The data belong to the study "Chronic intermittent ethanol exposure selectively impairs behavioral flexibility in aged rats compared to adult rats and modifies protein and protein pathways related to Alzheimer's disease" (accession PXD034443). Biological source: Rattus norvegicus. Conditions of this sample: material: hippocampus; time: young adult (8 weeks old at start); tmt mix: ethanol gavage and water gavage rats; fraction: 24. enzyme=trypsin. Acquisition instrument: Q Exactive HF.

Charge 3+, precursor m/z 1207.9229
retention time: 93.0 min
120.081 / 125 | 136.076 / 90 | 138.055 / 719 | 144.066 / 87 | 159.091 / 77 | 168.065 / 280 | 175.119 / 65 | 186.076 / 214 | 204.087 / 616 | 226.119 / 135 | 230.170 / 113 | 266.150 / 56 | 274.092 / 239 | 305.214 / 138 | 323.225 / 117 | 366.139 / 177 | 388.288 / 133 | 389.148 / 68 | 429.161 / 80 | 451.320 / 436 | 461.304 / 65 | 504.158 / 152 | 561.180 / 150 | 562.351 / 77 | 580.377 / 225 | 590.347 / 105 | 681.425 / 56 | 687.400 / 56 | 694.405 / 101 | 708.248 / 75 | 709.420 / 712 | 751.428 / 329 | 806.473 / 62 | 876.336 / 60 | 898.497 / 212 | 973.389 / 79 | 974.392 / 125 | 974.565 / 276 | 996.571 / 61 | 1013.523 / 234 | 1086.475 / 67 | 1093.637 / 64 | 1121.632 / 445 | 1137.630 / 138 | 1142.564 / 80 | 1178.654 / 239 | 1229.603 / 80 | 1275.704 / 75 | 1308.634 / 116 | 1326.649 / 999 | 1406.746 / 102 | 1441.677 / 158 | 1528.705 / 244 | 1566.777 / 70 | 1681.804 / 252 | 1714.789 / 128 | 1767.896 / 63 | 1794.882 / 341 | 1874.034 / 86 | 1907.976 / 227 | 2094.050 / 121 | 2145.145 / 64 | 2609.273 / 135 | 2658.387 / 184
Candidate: FK(+304.21)EPPAFGPMC(+57.02)DLLWSDPSEDFGNEK(+304.21), secure
PTMs: a TMTpro tag on K2, carbamidomethylation on C11 and a TMTpro tag on K26; Formula: C152[13C]14H243N33[15N]4O49S2; Theoretical neutral mass: 3620.7453 Da; Protein: Serine/threonine-protein phosphatase 2B catalytic subunit beta isoform (Ppp3cb, P20651); Species: Rattus norvegicus; Order taken from the database: F1-K2, P5-A6, N24-E25
Marked peaks:
1326.649,y9
709.420,b3
1121.632,b7
451.320,y1
1794.882,b13
751.428,y4
974.565,b6
1681.804,b12
1528.705,y11
1178.654,b8
1013.523,y6
1907.976,b14
580.377,b2
898.497,y5
1441.677,y10
504.158,PMC(+57.02)D internal
305.214,intact tag
1714.789,y12
120.081,immonium F
2094.050,b15
1308.634,y9-H2O
1406.746,b10
694.405,y3
1142.564,y7
429.161,DPSE internal
1229.603,y8
562.351,y2-H2O
159.091,immonium W
1275.704,b9
1566.777,b11
389.148,C(+57.02)DL internal
1093.637,a7
806.473,b4
266.150,PPA internal
681.425,a3